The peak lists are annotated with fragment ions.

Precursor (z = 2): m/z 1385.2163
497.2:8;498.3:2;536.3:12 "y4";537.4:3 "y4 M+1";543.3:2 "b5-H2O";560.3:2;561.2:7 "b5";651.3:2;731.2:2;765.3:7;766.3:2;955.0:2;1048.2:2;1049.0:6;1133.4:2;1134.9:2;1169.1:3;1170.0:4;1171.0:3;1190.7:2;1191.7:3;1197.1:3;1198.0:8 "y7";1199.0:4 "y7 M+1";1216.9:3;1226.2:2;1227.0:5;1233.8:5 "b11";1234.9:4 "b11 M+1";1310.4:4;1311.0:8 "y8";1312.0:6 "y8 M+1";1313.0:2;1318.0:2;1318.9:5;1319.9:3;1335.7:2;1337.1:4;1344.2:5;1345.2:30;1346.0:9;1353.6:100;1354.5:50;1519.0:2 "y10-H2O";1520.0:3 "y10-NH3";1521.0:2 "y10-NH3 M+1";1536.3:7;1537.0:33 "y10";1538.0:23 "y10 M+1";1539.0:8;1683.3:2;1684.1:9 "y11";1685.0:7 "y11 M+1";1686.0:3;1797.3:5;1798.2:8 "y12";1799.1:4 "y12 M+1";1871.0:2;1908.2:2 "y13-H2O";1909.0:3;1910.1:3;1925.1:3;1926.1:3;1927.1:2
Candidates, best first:
1. [Acetyl]-M[Oxidation]EANGLGLQNFPELK[iTRAQ8plex]NDTFLR (secure)
Modifications: acetylation on the N-terminus, oxidation on M1 and an iTRAQ 8-plex tag on K15
Precursor mass error: +2.5 ppm
Matched intensity: 32%
Bonds covered: 7 of 20
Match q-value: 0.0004
Residues the ladder does not order: M1-G5, L6-Q9, P12-E13, K15-D17, T18-R21

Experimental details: The sample was prepared from Rattus rattus. The sample: material: INS-1E insulinoma cells; strain: INS-1E. The digest was prepared with trypsin. Note that the data were acquired on LTQ Orbitrap Velos with CID fragmentation. Fragment masses are of low resolution, good to about 0.5 m/z.